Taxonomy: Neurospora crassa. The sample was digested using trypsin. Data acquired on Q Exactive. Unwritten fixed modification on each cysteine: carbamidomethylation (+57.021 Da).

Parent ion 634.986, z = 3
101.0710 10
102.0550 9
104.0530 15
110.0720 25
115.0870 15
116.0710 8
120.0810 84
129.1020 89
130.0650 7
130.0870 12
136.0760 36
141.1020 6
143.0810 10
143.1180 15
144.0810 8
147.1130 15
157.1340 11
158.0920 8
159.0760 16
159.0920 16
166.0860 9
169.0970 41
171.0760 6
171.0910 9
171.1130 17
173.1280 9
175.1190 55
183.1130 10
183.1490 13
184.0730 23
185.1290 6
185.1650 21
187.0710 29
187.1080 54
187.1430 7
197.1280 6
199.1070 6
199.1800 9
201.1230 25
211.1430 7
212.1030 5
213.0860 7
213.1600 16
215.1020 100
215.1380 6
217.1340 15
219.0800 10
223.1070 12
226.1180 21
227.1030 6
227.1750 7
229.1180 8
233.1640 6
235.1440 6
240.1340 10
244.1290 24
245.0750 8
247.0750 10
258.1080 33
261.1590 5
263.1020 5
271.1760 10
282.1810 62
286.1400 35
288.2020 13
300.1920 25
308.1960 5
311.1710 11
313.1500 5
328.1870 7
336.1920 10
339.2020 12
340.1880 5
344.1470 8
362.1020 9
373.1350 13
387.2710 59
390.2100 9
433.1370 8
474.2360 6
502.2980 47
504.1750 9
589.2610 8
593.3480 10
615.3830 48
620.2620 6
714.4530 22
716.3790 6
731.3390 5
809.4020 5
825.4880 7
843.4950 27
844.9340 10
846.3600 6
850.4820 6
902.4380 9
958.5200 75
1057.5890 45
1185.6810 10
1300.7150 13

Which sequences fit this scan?
VDAADMDKVDEVIDVLR (prob. 99%)

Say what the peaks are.
b2 at 215.1020, y8 at 958.5200, y3 at 387.2710, y1 at 175.1190, a2 at 187.1080, y5 at 615.3830, y4 at 502.2980, y9 at 1057.5890, b3 at 286.1400, int(DAA) at 258.1080, y7 at 843.4950, y6 at 714.4530, immonium M at 104.0530, y11 at 1300.7150, y2 at 288.2020, int(DAAD) at 373.1350, y10 at 1185.6810, y15^2+ at 844.9340, y10^2+ at 593.3480, y2-NH3 at 271.1760, y16^2+ at 902.4380, int(DMD) at 362.1020, immonium E at 102.0550, y1-NH3 at 158.0920, int(ADMD) at 433.1370, int(VDE) at 344.1470, int(VID) at 328.1870, y7-H2O at 825.4880, y12^2+ at 716.3790, int(MDKV) at 474.2360, b8 at 846.3600, y5^2+ at 308.1960, y14^2+ at 809.4020

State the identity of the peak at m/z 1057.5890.
The peak at m/z 1057.5890 is y9: the last 9 residues (VDEVIDVLR), charge 1+.

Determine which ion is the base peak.
That's b2 at m/z 215.1020, in other words the first 2 residues (VD), charge 1+.

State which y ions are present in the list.
y1, y2, y3, y4, y5, y6, y7, y8, y9, y10, y11, y12, y14, y15 and y16.